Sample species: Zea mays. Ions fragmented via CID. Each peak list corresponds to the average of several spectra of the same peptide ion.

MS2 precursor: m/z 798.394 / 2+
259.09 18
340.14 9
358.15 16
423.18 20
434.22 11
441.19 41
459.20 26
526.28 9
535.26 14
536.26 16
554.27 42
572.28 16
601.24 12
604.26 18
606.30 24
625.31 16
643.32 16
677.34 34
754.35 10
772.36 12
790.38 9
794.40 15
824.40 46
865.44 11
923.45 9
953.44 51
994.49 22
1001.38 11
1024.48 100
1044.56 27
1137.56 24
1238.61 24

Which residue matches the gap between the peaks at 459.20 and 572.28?
It works out to 113.08, which fits leucine or isoleucine (L/I) (residue mass 113.08).

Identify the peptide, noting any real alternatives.
EEVTIAEFAATSAEK
Certainty: secure, 99%

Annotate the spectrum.
259.09 [b2], 340.14 [b3-H2O], 358.15 [b3], 434.22 [y4], 441.19 [b4-H2O], 459.20 [b4], 535.26 [y5], 554.27 [b5-H2O], 572.28 [b5], 606.30 [y6], 625.31 [b6-H2O], 643.32 [b6], 677.34 [y7], 754.35 [b7-H2O], 772.36 [b7], 824.40 [y8], 953.44 [y9], 1024.48 [y10], 1137.56 [y11], 1238.61 [y12]

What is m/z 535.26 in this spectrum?
m/z 535.26 corresponds to y5, i.e. the last 5 residues (TSAEK), charge 1+.

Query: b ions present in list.
b2, b3, b4, b5, b6 and b7.